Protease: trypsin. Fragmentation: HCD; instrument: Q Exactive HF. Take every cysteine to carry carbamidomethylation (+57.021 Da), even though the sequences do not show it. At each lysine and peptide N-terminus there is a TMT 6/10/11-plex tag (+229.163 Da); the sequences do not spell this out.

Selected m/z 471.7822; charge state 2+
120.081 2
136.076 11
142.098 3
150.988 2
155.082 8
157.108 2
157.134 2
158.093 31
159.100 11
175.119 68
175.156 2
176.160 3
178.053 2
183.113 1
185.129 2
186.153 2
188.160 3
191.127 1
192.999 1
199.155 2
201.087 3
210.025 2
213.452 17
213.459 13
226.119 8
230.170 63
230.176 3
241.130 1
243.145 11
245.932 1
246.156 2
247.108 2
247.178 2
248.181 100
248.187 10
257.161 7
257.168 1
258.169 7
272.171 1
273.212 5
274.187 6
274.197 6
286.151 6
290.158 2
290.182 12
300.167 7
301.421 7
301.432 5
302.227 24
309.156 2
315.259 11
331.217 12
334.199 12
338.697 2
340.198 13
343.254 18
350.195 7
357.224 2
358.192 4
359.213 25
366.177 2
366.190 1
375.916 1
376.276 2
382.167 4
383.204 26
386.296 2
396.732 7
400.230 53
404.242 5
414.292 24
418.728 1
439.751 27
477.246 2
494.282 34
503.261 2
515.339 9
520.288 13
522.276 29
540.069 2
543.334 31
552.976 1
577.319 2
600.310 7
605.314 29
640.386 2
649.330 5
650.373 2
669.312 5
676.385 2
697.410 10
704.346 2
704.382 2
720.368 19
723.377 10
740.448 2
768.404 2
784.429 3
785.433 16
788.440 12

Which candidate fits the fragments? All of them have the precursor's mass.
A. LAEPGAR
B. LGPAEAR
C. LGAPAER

LAEPGAR, listed as A. The b and y ion matches total 9 for A, 5 for B and 3 for C.

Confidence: highly likely, 95%
Peak annotations: 175.119 y1+, 246.156 y2+, 400.230 y4+, 600.310 y6+, 343.254 b1+, 414.292 b2+, 543.334 b3+, 640.386 b4+, 697.410 b5+, 157.108 y1-H2O+, 158.093 y1-NH3+, 286.151 y3-NH3+, 383.204 y4-NH3+, 315.259 a1+, 386.296 a2+, 515.339 a3+, 226.119 internal PGA, 230.170 whole tag